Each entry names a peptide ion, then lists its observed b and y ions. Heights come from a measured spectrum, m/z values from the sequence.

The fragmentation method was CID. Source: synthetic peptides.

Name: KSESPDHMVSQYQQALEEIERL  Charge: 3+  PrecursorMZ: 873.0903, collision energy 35
288.20	10	y2
345.18	3	b3
391.18	5	b7^2
417.25	18	y3
432.21	3	b4
456.70	15	b8^2
486.77	3	y8^2
506.23	18	b9^2
529.26	3	b5
530.33	33	y4
549.75	8	b10^2
550.80	3	y9^2
613.78	17	b11^2
614.83	17	y10^2
644.29	18	b6
659.37	57	y5
695.31	47	b12^2
696.36	17	y11^2
759.34	83	b13^2
760.39	30	y12^2
781.35	25	b7
788.41	97	y6
803.91	8	y13^2
823.37	73	b14^2
853.44	8	y14^2
858.89	87	b15^2
901.50	88	y7
912.39	12	b8
915.43	100	b16^2
918.96	5	y15^2
972.54	83	y8
979.95	68	b17^2
987.49	18	y16^2
1011.46	35	b9
1044.47	50	b18^2
1093.53	22	y18^2
1098.49	13	b10
1100.59	80	y9
1137.05	7	y19^2
1165.53	47	b20^2
1201.57	7	y20^2
1226.55	17	b11
1228.65	32	y10
1243.58	7	b21^2
1245.08	47	y21^2
1389.61	10	b12
1391.72	18	y11
1517.67	10	b13
1519.78	3	y12
1606.81	12	y13
1705.88	2	y14

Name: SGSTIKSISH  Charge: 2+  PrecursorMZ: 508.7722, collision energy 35
156.08	58	y1
232.09	8	b3
243.11	39	y2
333.14	8	b4
356.19	8	y3
393.23	31	y7^2
431.24	6	b9^2
436.75	50	y8^2
443.22	56	y4
446.22	19	b5
465.26	25	y9^2
571.32	100	y5
574.32	6	b6
661.35	11	b7
684.40	42	y6
774.44	39	b8
785.45	22	y7
861.47	92	b9
872.48	6	y8

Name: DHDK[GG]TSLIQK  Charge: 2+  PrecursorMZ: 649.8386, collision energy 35
253.09	25	b2
275.17	8	y2
294.69	1	y5^2
368.12	7	b3
388.26	8	y3
456.21	1	b7^2
501.34	4	y4
512.76	2	b8^2
523.80	1	y8^2
576.79	3	b9^2
588.37	13	y5
592.33	100	y9^2
610.26	13	b4
689.42	16	y6
711.31	7	b5
798.34	4	b6
911.42	12	b7
931.56	17	y7
1024.51	25	b8
1046.58	37	y8
1152.56	12	b9

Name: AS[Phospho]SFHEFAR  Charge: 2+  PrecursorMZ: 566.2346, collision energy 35
175.12	7	y1
239.04	2	b2
246.16	14	y2
261.64	1	y4^2
326.07	2	b3
330.17	7	y5^2
393.22	31	y3
403.70	15	y6^2
443.66	2	b7^2
447.22	100	y7^2
473.14	23	b4
479.18	4	b8^2
522.27	32	y4
530.72	17	y8^2
610.20	6	b5
659.33	22	y5
739.24	10	b6
806.39	12	y6
886.31	5	b7
893.43	5	y7
957.35	5	b8

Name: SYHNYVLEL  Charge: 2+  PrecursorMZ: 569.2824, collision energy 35
261.14	9	y2
374.23	11	y3
439.21	4	b7^2
473.30	3	y4
503.74	100	b8^2
665.27	4	b5
764.34	24	b6
877.42	47	b7
1006.46	25	b8

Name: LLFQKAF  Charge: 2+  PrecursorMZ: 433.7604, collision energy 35
166.09	10	y1
227.18	42	b2
237.12	1	y2
320.68	11	y5^2
351.22	3	b6^2
365.22	3	y3
374.24	4	b3
377.22	3	y6^2
493.28	9	y4
502.30	1	b4
630.40	2	b5
640.35	100	y5
701.43	13	b6
753.43	4	y6

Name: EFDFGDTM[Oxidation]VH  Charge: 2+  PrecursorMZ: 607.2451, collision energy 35
255.15	6	y2
277.12	4	b2
392.15	6	b3
402.18	13	y3
411.68	17	y7^2
469.19	12	y8^2
503.23	34	y4
539.21	6	b4
542.72	4	y9^2
596.24	8	b5
618.26	16	y5
675.28	100	y6
711.26	2	b6
812.31	3	b7
822.35	17	y7
937.37	13	y8
1058.41	4	b9

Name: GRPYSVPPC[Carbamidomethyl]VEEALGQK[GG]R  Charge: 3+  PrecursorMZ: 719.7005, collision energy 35
301.67	2	y4^2
311.18	2	b3
330.68	1	b6^2
358.21	8	y5^2
379.20	3	b7^2
393.73	3	y6^2
417.26	15	y2
458.25	5	y7^2
474.25	4	b4
507.74	18	b9^2
522.78	8	y8^2
545.32	18	y3
557.28	12	b10^2
561.28	9	b5
572.31	8	y9^2
602.34	100	y4
621.80	12	b11^2
652.32	11	y10^2
660.35	66	b6
686.32	32	b12^2
700.85	17	y11^2
715.42	9	y5
749.38	80	y12^2
757.40	10	b7
778.38	18	b14^2
786.46	22	y6
798.91	10	y13^2
806.89	19	b15^2
842.43	6	y14^2
854.45	4	b8
870.92	7	b16^2
915.50	22	y7
972.49	15	y16^2
991.99	18	b17^2
1014.48	10	b9
1044.54	15	y8
1113.55	6	b10
1143.61	4	y9
1242.59	3	b11
1442.67	2	b13

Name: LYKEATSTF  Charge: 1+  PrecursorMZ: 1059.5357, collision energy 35
405.25	3	b3
455.21	2	y4
534.29	35	b4
605.33	41	b5
655.29	5	y6
706.38	67	b6
783.39	51	y7
793.41	100	b7
894.46	79	b8
946.45	3	y8

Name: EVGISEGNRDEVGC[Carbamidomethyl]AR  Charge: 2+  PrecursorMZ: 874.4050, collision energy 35
406.19	4	y3
463.21	7	y4
481.73	2	y8^2
486.26	2	b5
538.75	4	y9^2
562.28	22	y5
567.26	20	y10^2
615.30	4	b6
631.78	4	y11^2
672.32	2	b7
675.30	7	y12^2
691.32	40	y6
731.84	2	y13^2
760.35	11	y14^2
806.35	11	y7
809.88	100	y15^2
942.46	4	b9
1057.49	31	b10
1186.53	16	b11
1285.60	4	b12
1573.69	7	b15

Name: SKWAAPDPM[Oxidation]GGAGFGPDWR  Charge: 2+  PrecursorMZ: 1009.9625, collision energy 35
361.20	27	y2
402.21	4	b3
473.25	7	b4
544.29	29	b5
573.28	4	y4
593.27	5	b12^2
621.78	2	b13^2
630.30	7	y5
632.28	5	y12^2
723.83	4	b15^2
738.32	12	y14^2
756.37	70	b7
773.84	9	y15^2
777.37	5	y6
809.36	4	y16^2
834.39	16	y7
853.42	2	b8
905.43	9	y8
962.45	5	y9
966.45	16	y18^2
1000.46	2	b9
1019.47	4	y10
1057.48	4	b10
1114.50	4	b11
1185.54	30	b12
1263.56	100	y12
1389.63	5	b14
1446.65	2	b15
1475.64	48	y14
1546.67	12	y15
1617.71	5	y16
1658.73	36	b17
1844.81	2	b18